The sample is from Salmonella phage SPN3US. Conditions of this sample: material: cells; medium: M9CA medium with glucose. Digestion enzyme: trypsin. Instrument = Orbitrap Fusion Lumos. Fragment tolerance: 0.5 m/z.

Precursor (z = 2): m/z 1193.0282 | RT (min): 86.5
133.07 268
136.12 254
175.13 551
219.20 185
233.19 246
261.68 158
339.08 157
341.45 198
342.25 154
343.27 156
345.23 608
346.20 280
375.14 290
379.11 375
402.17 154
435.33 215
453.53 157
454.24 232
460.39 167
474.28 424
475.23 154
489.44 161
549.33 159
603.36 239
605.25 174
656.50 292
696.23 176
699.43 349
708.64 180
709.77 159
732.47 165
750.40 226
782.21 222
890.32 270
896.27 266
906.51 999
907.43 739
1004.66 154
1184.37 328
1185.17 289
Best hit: AFC(+57.02)SETYEVYNDFREEIGR (prob. 99%)
Modified residues: carbamidomethylation on C3
Elemental formula: C104H149N27O36S
Error: +1.6 ppm
Bond coverage: 10 of 18
Protein: DNA-directed RNA polymerase (SPN3US_0034, G5DEC7)
Protein's organism: Salmonella phage
Measured neutral mass: 2384.042 Da
Residues the ladder does not order: A1-F2, S4-E5, Y7-E8, V9-D12, F13-R14, I17-G18
Fragment ions: 175.13 -> y1; 345.23 -> y3; 474.28 -> y4; 603.36 -> y5; 906.51 -> y7; 699.43 -> y11^2; 896.27 -> y14^2; 219.20 -> b2; 379.11 -> b3; 696.23 -> b6; 1184.37 -> precursor-H2O^2; 136.12 -> imm. Y; 475.23 -> y4+i; 907.43 -> y7+i